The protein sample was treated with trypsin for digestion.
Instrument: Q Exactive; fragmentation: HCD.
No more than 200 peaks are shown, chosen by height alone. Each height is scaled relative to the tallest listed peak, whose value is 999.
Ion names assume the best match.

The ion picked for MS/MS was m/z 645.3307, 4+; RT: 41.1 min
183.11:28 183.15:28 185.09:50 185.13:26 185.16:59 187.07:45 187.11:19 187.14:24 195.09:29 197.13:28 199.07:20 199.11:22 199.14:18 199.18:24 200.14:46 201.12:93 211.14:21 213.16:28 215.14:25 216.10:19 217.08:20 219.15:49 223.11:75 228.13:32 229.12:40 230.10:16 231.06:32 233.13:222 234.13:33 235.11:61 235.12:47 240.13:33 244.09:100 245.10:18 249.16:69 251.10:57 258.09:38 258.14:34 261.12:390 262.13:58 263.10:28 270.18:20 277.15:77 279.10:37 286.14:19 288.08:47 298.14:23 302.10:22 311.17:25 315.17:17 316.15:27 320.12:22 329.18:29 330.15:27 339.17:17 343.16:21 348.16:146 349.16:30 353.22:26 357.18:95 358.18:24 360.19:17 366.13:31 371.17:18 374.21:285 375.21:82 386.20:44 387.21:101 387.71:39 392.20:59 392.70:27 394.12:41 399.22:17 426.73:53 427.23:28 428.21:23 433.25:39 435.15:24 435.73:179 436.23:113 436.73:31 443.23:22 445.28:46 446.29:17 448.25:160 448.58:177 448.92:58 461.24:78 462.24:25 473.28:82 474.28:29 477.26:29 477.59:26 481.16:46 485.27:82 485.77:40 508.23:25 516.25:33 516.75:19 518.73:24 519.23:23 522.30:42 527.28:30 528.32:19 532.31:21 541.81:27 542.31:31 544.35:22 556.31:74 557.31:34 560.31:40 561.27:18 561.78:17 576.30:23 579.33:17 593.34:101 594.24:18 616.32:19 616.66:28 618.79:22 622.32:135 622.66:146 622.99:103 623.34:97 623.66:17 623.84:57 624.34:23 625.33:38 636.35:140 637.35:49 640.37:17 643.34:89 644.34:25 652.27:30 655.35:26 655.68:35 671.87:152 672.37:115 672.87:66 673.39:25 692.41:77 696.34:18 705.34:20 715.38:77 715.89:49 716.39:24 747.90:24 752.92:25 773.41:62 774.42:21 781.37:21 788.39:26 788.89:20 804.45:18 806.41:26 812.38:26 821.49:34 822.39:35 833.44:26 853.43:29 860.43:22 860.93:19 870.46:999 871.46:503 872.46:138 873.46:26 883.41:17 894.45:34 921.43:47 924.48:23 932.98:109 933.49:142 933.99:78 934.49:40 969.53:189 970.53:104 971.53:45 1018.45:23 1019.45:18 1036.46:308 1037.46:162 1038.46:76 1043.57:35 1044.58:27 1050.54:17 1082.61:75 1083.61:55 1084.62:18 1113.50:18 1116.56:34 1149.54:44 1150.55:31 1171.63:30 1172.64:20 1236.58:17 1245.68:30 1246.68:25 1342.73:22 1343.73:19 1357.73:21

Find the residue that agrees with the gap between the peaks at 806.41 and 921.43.
That is a gap of 115.02, so it matches aspartate (D) (residue mass 115.03).

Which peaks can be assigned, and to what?
y4	579.33
y5 +G	636.35
y6 +H	773.41
y6 2+	387.21
y7 +P	870.46
y7 2+	435.73
y8 +V	969.53
y8 2+	485.27
y9 +I	1082.61
y9 2+	541.81
y10 +Y	1245.68
y10 2+	623.34
y11 +P	1342.73
y11 2+	671.87
y11 3+	448.25
y12 2+ +S	715.38
y12 3+	477.26
b2 +AK	200.14
b4 +AD	386.20
b5 +G	443.23
b6 +L	556.31
b7 +S	643.34
b8 +Y	806.41
b9 +D	921.43
b10 +D	1036.46
b10 2+	518.73
b11 +I	1149.54
b12 +S	1236.58
b12 2+	618.79
y7-NH3	853.43
b2-NH3	183.11
b4-NH3 2+	185.09
b7-H2O	625.33
b8-H2O	788.39
b10-H2O	1018.45
b17-H2O 2+	894.45
a6	528.32
int(IV-CO)	185.16
int(AD)	187.07
int(HG)	195.09
int(VP)	197.13
int(LS)	201.12
int(IV)	213.16
int(SY-CO)	223.11
int(DI)	229.12
int(DD)	231.06
int(PY-CO)	233.13
int(PH)	235.12
int(GLS-H2O)	240.13
int(ADG)	244.09
int(YI-CO)	249.16
int(SY)	251.10
int(GLS)	258.14
int(PY)	261.12
int(YI)	277.15
int(YD)	279.10
int(DGL)	286.14
int(DIS-H2O)	298.14
int(KAD)	315.17
int(DIS)	316.15
int(SPY-H2O)	330.15
int(SPY)	348.16
int(ADGL)	357.18
int(SYD)	366.13
int(PYI)	374.21
int(YDD)	394.12
int(ISPY)	461.24
int(PYIV)	473.28
int(SYDD)	481.16
int(PHGYQI)	696.34
int(PY-CO) isotope	234.13
int(ADG) isotope	245.10
int(PY) isotope	262.13
int(SPY) isotope	349.16
int(ADGL) isotope	358.18
int(PYI) isotope	375.21
y6 2+ isotope	387.71
y7 2+ isotope	436.23
y7 2+ 2nd isotope	436.73
y11 3+ isotope	448.58
y11 3+ 2nd isotope	448.92
int(ISPY) isotope	462.24
int(PYIV) isotope	474.28
y12 3+ isotope	477.59
y8 2+ isotope	485.77
b10 2+ isotope	519.23
y9 2+ isotope	542.31
b6 isotope	557.31
y10 2+ isotope	623.84
y10 2+ 2nd isotope	624.34
y5 isotope	637.35
b7 isotope	644.34
y11 2+ isotope	672.37
y11 2+ 2nd isotope	672.87
y12 2+ isotope	715.89
y12 2+ 2nd isotope	716.39
y7 isotope	871.46
y7 2nd isotope	872.46
y7 3rd isotope	873.46
y8 isotope	970.53
y8 2nd isotope	971.53
b10-H2O isotope	1019.45
b10 isotope	1037.46
b10 2nd isotope	1038.46
y9 isotope	1083.61
y9 2nd isotope	1084.62
b11 isotope	1150.55
y10 isotope	1246.68
y11 isotope	1343.73

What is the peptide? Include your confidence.
AKADGLSYDDISPYIVPHGYQIR (confidence 99%)

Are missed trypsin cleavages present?
1 in total, after K2.

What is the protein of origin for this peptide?
A-type ATP synthase subunit C (atpC, O27038, Methanothermobacter thermautotrophicus), residues 256 to 278.

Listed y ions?
y4, y5, y6, y7, y8, y9, y10, y11 and y12.